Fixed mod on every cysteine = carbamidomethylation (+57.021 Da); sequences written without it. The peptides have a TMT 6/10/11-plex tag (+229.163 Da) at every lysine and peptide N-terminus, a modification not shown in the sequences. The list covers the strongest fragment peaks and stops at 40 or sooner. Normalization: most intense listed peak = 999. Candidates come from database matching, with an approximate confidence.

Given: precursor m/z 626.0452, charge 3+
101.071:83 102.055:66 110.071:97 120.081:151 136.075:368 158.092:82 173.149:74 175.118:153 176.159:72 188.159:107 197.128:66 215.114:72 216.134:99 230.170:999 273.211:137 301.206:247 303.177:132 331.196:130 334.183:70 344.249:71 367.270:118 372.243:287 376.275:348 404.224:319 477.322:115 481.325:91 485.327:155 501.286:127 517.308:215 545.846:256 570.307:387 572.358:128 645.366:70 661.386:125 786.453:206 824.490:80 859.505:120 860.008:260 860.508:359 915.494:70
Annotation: [(102.055, "imm. E"), (230.170, "tag ion"), (273.211, "a1"), (301.206, "b1"), (344.249, "a2"), (367.270, "y2^2"), (372.243, "b2"), (376.275, "y1"), (481.325, "y4^2"), (485.327, "b3"), (545.846, "y5^2"), (572.358, "b4"), (786.453, "b6"), (915.494, "b7")]
Candidate peptides:
#1 AALSVDEVEKK | 99%
Precursor mass error: -7.9 ppm
Cleavages seen: 8 of 10
From protein: Eukaryotic translation initiation factor 4 gamma 1 (Eif4g1, Q6NZJ6)
Location: 1235-1245
Measured neutral mass: 1875.114 Da

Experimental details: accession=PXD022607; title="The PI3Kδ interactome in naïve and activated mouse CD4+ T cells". The analysed material came from Mus musculus. Sample details: material: CD4+ T cell blasts; extract: streptavidin affinity purification; mixed: p110δ-AviTag vs control pull-down, unstimulated vs TCR-stimulated. The digesting enzyme was trypsin. Instrument used: Q Exactive Plus. Fragmentation used: HCD.